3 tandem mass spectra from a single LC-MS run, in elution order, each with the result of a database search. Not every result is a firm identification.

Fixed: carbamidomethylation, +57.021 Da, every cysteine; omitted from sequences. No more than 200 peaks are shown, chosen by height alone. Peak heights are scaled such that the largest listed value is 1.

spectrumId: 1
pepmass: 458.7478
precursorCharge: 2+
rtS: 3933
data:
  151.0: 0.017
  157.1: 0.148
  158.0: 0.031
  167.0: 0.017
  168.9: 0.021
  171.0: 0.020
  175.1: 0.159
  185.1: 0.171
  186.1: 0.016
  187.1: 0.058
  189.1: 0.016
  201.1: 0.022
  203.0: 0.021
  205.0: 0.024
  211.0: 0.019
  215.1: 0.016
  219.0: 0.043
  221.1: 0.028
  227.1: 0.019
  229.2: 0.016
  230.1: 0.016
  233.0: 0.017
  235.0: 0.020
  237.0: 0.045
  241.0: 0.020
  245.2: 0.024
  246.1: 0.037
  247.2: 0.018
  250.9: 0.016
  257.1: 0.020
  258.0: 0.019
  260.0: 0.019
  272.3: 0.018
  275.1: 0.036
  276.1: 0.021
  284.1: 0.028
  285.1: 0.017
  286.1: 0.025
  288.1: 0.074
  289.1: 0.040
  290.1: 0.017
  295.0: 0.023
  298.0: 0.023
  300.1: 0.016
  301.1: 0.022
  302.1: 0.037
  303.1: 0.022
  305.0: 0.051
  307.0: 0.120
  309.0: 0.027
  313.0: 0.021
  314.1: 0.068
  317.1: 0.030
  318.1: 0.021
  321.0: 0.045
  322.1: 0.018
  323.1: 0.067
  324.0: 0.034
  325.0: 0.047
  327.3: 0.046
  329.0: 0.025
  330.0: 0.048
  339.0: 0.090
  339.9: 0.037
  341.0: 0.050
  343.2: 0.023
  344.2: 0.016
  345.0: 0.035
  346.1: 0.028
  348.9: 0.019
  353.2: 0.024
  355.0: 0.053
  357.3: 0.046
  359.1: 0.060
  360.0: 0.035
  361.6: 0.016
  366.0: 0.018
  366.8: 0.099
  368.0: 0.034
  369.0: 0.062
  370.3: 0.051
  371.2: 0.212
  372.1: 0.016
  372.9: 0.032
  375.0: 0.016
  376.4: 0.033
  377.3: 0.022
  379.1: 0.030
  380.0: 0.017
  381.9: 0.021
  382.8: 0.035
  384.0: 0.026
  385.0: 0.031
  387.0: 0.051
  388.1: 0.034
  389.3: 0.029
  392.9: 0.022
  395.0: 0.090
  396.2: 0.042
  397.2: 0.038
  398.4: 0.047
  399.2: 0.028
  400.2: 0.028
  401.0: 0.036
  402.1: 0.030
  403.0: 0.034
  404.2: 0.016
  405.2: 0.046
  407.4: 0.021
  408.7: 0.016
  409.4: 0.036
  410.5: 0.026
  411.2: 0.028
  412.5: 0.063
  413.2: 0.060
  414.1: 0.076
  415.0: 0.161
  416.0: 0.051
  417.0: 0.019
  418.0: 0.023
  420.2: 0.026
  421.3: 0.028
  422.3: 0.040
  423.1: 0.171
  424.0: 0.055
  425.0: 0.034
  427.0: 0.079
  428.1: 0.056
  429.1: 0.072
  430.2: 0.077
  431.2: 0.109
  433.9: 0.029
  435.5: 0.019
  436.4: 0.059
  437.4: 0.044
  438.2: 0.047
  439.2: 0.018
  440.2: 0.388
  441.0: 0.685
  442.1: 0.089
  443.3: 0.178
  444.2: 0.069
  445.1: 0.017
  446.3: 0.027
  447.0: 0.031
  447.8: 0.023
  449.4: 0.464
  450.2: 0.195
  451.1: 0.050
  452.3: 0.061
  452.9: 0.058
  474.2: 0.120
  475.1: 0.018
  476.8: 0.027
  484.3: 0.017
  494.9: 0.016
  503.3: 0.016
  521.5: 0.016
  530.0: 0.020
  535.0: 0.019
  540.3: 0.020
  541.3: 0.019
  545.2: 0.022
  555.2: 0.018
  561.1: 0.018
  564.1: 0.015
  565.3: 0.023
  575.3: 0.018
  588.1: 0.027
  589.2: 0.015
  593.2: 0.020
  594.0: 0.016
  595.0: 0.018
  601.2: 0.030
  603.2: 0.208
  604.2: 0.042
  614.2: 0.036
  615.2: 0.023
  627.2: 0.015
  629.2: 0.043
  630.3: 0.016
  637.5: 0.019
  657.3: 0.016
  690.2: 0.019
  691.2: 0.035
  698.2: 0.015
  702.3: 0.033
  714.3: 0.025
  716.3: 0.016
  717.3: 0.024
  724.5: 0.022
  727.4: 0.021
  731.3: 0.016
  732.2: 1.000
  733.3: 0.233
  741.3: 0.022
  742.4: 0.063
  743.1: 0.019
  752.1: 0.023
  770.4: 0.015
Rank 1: AIEEWLR (confidence 98%)
What each peak is: 157.1 a2+ or y1-H2O+ | 175.1 y1+ | 185.1 b2+ | 286.1 a3+ | 288.1 y2+ | 314.1 b3+ | 366.8 y5++ | 449.4 prec-H2O++ | 474.2 y3+ | 475.1 y3+ isotope | 603.2 y4+ | 604.2 y4+ isotope | 629.2 b5+ | 630.3 b5+ isotope | 732.2 y5+ | 733.3 y5+ isotope | 742.4 b6+

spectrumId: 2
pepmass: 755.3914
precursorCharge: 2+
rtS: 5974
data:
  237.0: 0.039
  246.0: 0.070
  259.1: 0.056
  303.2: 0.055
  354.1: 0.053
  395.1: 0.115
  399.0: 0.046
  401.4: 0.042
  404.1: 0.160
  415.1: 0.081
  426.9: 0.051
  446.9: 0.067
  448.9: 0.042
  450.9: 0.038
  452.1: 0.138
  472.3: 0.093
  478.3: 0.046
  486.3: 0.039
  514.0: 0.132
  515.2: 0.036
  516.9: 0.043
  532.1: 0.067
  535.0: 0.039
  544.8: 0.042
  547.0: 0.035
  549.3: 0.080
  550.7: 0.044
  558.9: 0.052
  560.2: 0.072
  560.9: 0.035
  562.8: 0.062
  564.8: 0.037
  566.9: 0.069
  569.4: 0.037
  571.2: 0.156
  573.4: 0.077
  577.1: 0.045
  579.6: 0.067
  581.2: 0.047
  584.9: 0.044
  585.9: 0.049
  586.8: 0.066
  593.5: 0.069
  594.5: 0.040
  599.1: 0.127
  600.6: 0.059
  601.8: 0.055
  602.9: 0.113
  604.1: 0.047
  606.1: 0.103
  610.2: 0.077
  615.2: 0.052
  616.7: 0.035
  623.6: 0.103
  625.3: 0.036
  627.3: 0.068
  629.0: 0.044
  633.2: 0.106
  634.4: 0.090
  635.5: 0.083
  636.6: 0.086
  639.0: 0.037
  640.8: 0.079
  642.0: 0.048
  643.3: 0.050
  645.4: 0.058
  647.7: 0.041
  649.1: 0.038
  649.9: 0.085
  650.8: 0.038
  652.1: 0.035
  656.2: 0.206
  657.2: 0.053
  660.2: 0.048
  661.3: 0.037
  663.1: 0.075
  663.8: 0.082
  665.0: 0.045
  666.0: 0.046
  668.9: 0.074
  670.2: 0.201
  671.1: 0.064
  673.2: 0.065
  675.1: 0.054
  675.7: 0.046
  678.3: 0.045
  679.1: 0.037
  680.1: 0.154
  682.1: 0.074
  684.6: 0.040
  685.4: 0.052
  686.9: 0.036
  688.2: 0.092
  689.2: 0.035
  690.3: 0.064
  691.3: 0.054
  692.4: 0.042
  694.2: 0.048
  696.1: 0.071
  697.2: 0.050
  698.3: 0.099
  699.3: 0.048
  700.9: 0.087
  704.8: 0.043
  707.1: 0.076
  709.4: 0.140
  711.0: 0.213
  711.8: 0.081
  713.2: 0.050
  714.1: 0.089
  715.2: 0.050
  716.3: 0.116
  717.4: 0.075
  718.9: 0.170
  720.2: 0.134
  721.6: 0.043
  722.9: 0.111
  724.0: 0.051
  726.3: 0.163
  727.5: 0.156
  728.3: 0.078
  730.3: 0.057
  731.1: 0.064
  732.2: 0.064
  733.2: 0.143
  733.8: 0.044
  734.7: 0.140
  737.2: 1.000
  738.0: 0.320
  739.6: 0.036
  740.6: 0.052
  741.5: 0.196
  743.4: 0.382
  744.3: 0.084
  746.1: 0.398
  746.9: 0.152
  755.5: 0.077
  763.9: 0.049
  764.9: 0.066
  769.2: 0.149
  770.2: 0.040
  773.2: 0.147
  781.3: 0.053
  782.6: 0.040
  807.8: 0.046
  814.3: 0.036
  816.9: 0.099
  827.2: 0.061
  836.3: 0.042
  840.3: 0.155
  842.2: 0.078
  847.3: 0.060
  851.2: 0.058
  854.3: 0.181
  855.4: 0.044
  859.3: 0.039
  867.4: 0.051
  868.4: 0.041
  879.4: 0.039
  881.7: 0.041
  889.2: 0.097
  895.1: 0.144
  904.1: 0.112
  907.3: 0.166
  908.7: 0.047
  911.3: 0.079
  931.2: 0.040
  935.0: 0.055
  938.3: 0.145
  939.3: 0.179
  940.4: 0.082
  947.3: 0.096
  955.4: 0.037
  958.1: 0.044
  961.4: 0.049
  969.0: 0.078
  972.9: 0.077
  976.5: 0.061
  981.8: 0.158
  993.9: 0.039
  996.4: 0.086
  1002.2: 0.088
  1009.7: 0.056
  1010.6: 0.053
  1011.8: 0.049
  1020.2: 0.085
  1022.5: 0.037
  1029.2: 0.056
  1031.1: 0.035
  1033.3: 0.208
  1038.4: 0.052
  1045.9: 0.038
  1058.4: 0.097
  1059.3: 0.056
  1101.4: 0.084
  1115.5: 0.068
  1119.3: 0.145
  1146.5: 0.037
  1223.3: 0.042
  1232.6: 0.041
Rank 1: [+26.0157]-IFNAVVAYGCELK (confidence 40%)
What each peak is: 259.1 a2+ | 472.3 b4+ | 571.2 b5+ | 606.1 y5+ | 670.2 b6+ | 671.1 b6+ isotope | 746.1 prec-H2O++ | 769.2 y6+ | 770.2 y6+ isotope | 840.3 y7+ | 939.3 y8+ | 940.4 y8+ isotope | 961.4 b9+ | 1038.4 y9+

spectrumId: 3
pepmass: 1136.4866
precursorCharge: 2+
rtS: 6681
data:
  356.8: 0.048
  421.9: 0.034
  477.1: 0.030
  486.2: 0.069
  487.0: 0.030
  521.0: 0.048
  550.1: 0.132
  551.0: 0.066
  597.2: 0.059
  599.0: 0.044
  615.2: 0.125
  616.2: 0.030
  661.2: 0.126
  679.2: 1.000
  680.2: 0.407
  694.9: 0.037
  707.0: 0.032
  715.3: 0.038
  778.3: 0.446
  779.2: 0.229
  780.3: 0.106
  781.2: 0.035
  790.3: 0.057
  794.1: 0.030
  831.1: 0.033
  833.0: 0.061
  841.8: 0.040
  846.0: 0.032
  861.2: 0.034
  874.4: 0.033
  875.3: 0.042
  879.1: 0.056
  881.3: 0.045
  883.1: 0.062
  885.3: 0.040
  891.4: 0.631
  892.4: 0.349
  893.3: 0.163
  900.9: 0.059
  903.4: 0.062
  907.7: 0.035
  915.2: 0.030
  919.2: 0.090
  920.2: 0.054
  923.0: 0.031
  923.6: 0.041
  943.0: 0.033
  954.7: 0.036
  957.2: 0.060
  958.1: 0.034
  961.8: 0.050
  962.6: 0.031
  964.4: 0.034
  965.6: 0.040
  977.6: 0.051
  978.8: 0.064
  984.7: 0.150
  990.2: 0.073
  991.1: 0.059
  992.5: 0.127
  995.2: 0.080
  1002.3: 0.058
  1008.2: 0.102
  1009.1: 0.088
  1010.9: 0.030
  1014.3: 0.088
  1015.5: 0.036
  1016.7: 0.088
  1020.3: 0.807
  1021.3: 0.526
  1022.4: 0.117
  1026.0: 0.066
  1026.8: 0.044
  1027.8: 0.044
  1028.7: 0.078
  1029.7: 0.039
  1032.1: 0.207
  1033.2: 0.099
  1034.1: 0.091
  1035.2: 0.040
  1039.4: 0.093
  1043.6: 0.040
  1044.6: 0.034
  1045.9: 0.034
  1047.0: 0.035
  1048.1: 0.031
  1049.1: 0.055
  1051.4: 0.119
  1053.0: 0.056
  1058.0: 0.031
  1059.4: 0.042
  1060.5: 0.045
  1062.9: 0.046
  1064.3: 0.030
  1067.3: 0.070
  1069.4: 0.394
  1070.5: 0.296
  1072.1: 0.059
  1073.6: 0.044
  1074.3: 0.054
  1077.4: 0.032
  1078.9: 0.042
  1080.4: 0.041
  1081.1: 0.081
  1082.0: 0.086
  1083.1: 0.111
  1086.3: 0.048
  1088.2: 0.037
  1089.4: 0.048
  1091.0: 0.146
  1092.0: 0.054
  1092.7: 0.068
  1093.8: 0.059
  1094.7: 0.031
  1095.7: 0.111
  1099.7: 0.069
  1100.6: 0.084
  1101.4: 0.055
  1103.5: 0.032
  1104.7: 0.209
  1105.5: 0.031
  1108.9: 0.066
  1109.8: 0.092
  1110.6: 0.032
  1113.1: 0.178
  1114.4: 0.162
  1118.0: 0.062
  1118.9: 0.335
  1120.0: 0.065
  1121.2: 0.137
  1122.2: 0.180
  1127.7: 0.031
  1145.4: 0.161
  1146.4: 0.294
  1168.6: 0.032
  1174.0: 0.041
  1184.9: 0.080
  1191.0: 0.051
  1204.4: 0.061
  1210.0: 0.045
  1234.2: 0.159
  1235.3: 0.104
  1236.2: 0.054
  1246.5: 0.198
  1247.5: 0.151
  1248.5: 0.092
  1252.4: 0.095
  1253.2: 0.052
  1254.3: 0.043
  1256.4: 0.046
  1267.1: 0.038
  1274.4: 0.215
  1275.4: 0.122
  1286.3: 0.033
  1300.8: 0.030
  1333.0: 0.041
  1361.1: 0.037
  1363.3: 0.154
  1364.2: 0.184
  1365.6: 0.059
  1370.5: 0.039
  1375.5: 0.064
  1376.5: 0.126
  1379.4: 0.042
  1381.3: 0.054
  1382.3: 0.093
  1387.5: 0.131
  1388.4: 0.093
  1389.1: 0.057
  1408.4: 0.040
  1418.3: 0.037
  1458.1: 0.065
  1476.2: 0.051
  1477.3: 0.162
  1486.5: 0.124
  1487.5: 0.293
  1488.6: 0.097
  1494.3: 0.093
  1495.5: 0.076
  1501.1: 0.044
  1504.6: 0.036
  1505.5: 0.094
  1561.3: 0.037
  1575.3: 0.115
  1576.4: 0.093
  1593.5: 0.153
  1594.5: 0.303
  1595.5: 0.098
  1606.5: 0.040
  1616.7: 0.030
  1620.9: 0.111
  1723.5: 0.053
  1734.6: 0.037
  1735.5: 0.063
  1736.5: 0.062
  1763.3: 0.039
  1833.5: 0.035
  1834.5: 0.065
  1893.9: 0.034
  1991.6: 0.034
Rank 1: CDM[+31.9898]VDDEELLELVEM[+15.9949]EVR (confidence 35%)
What each peak is: 550.1 y4+ | 661.2 y5-H2O+ | 679.2 y5+ | 680.2 y5+ isotope | 778.3 y6+ | 779.2 y6+ isotope | 879.1 b7-H2O+ | 891.4 y7+ | 892.4 y7+ isotope | 1008.2 b8-H2O+ | 1020.3 y8+ | 1021.3 y8+ isotope | 1121.2 b9-H2O+ | 1246.5 y10+ | 1247.5 y10+ isotope | 1252.4 b10+ | 1253.2 b10+ isotope | 1375.5 y11+ | 1381.3 b11+ | 1494.3 b12+ | 1495.5 b12+ isotope | 1504.6 y12+ | 1593.5 b13+ | 1734.6 y14+

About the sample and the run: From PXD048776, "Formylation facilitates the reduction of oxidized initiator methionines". Sample species: Escherichia coli. The study asks how formylation or acetylation of initiator methionines affects their oxidation and their enzymatic reduction by methionine sulfoxide reductases. These two runs appear to be in vitro assays of a formylated MobB N-terminal substrate reduced by MsrA or by MsrB. Recorded for this sample: method: C18 nanoLC, Orbitrap Fusion Lumos, positive mode, DDA CID. Proteolytic enzyme: trypsin. The peptide ions were fragmented by CID. The fragment scans are low resolution (about ±0.5 m/z).